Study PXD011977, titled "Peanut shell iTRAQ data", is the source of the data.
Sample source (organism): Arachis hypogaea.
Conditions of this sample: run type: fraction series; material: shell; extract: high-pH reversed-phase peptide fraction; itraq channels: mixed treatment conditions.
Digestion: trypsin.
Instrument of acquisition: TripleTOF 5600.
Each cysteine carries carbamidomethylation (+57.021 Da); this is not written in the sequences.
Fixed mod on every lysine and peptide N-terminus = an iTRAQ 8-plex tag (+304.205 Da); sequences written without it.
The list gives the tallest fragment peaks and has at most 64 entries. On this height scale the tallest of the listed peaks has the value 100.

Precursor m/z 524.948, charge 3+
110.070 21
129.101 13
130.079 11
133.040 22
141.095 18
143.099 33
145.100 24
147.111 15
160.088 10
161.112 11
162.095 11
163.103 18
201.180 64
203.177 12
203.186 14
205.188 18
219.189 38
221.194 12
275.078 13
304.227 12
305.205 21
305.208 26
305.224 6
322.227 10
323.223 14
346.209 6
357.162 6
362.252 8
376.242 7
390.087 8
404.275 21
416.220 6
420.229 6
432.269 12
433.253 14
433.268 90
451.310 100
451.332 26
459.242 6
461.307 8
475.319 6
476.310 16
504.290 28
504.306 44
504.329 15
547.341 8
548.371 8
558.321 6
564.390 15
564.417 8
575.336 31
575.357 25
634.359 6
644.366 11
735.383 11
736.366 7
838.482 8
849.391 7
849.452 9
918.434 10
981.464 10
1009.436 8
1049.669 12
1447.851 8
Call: QAACNCLK
Estimated probability: 98%
Alternatives: none
Modifications: only the fixed ones
Chemical formula: C51[13C]14H113N19[15N]2O19S2
Intensity explained: 34%
Precursor neutral mass: 1571.822 Da
Fragment ions: 451.31 y1 | 564.39 y2 | 838.48 y4 | 433.27 b1 | 504.31 b2 | 575.34 b3 | 735.38 b4 | 1009.44 b6 | 981.46 y5-NH3 | 558.32 b3-NH3 | 476.31 a2 | 547.34 a3 | 305.21 intact tag